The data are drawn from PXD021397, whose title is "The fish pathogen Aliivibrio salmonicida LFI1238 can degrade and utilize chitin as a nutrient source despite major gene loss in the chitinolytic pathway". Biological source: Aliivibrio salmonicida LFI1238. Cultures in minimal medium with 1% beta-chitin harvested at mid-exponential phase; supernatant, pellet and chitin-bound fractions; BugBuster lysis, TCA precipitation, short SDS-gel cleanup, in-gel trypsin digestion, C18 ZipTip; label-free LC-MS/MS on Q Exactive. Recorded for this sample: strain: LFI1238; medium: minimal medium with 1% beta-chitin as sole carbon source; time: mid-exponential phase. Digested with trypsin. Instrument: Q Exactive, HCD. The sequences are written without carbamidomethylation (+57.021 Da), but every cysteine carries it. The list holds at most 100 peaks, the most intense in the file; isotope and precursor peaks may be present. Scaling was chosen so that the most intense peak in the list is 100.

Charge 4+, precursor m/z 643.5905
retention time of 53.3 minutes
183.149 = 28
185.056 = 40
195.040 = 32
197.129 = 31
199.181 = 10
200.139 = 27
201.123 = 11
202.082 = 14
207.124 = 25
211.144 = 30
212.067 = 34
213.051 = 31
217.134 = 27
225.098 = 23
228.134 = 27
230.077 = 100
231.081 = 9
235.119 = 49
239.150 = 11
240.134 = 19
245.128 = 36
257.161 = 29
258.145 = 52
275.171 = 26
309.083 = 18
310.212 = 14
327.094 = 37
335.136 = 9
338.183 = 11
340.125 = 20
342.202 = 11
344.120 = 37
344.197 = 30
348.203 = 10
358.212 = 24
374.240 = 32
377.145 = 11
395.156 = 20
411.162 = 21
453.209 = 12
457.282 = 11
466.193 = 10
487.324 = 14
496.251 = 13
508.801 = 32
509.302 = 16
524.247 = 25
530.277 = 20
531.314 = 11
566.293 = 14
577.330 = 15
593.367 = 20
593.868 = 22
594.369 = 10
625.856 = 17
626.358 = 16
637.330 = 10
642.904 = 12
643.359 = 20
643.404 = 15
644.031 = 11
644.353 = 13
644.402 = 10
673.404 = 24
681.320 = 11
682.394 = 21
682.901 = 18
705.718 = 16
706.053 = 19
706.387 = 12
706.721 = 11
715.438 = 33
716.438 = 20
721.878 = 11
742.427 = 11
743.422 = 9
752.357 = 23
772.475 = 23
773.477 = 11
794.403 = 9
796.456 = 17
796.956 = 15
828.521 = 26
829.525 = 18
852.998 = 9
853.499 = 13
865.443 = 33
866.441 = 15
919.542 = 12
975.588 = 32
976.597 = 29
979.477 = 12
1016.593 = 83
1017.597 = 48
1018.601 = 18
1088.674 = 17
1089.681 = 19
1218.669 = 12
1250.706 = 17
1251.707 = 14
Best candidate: DNNLADSHILDIPHPFVWIVQK
Estimated confidence: 99%
Next best: -
Formula: C119H179N31O33
Share of listed intensity explained: 51%
Taxon: Aliivibrio salmonicida
Order not shown by the fragments: D1-N2, A5-H8, L10-D11, Q21-K22
Fragment assignments: 202.082 [a2] | 212.067 [b2-H2O] | 213.051 [b2-NH3] | 230.077 [b2] | 231.081 [b2 isotope] | 257.161 [y2-H2O] | 258.145 [y2-NH3] | 275.171 [y2] | 327.094 [b3-NH3] | 338.183 [int. SHI] | 340.125 [int. DSH] | 342.202 [int. ILD] | 344.120 [b3] | 344.197 [int. PFV] | 348.203 [int. IPH] | 374.240 [y3] | 411.162 [int. ADSH] | 453.209 [int. DSHI] | 487.324 [y4] | 508.801 [y8^2+] | 509.302 [y8^2+ isotope] | 530.277 [int. PFVW] | 577.330 [y9^2+] | 625.856 [y10^2+] | 626.358 [y10^2+ isotope] | 643.359 [int. PFVWI] | 673.404 [y5] | 682.394 [y11^2+] | 682.901 [y11^2+ isotope] | 705.718 [y18^3+] | 706.053 [y18^3+ isotope] | 706.387 [y18^3+ 2nd isotope] | 706.721 [y18^3+ 3rd isotope] | 742.427 [int. PFVWIV] | 772.475 [y6] | 773.477 [y6 isotope] | 796.456 [y13^2+] | 796.956 [y13^2+ isotope] | 852.998 [y14^2+] | 853.499 [y14^2+ isotope] | 919.542 [y7] | 1016.593 [y8] | 1017.597 [y8 isotope] | 1018.601 [y8 2nd isotope] | 1250.706 [y10] | 1251.707 [y10 isotope]
Probably co-isolated: VPLFIAIGEVVK, charge 2, m/z 642.90; its peaks: 197.129 [b2] | 310.212 [b3] | 457.282 [b4] | 531.314 [y5] | 644.402 [y6] | 715.438 [y7] | 828.521 [y8] | 975.588 [y9] | 1088.674 [y10]